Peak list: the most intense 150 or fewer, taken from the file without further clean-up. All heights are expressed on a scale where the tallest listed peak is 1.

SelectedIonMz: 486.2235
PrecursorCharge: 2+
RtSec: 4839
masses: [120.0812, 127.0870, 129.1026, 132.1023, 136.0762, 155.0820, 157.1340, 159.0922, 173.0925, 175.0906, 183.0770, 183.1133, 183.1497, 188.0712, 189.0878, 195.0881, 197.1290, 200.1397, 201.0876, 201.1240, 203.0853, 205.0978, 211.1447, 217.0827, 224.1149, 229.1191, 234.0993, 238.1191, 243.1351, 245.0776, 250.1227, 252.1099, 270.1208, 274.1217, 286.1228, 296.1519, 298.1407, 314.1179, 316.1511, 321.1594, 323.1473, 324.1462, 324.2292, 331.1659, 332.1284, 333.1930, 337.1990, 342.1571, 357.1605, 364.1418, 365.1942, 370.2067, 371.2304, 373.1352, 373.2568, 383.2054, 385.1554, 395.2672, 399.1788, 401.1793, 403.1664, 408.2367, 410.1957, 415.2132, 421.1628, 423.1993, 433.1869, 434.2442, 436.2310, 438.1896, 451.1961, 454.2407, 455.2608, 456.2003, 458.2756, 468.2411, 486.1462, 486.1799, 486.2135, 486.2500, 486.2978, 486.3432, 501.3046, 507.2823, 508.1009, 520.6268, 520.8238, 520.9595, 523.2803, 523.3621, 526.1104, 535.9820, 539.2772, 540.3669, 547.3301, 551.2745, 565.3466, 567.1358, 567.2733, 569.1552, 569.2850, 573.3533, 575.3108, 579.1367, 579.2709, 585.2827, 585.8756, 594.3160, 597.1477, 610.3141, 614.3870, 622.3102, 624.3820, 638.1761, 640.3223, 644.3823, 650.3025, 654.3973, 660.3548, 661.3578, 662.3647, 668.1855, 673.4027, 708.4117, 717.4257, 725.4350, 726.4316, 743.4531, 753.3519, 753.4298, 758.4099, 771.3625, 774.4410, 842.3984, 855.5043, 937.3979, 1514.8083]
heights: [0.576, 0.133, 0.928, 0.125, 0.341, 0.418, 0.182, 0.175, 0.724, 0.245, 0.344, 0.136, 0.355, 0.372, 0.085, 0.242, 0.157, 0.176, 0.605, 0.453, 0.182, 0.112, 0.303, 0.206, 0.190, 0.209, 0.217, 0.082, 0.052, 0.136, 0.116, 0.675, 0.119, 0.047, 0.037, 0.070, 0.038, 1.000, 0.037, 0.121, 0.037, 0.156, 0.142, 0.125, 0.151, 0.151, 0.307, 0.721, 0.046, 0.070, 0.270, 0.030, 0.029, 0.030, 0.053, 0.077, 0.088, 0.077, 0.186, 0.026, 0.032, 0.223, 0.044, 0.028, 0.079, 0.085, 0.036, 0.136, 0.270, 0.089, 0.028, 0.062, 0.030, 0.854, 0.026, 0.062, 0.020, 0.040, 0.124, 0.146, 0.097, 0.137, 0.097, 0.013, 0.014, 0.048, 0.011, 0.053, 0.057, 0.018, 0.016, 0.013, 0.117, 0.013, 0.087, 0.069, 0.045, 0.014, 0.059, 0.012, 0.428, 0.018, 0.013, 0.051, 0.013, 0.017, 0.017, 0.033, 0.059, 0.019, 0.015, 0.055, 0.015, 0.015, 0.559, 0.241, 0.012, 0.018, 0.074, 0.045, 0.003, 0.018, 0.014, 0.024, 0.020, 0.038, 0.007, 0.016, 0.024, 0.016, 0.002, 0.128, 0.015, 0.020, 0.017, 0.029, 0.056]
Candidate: EAMAIGGHW
ID confidence: firm, 99%
Matched intensity: 39%
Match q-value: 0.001
Precursor neutral mass: 970.432 Da
Residues the ladder does not order: none
Marked peaks: y1 205.0978, y2 342.1571, y3 399.1788, y4 456.2003, y5 569.2850, y6 640.3223, y7 771.3625, y8 842.3984, b2 201.0876, b3 332.1284, b4 403.1664, y2-H2O 324.1462, y4-H2O 438.1896, b2-H2O 183.0770, b3-H2O 314.1179, b4-H2O 385.1554, a2 173.0925, int(GGH) 252.1099, int(AMA) 274.1217, int(IGGH) 365.1942, imm W 159.0922

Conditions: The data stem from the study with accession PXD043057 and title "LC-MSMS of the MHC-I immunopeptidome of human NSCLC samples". The origin of the sample is Homo sapiens. Experimental condition: material: lung tumor tissue; clinical group: non-small cell lung carcinoma; extract: MHC class I immunoprecipitation (W6/32), eluted peptides. Protease: none. MS instrument: orbitrap.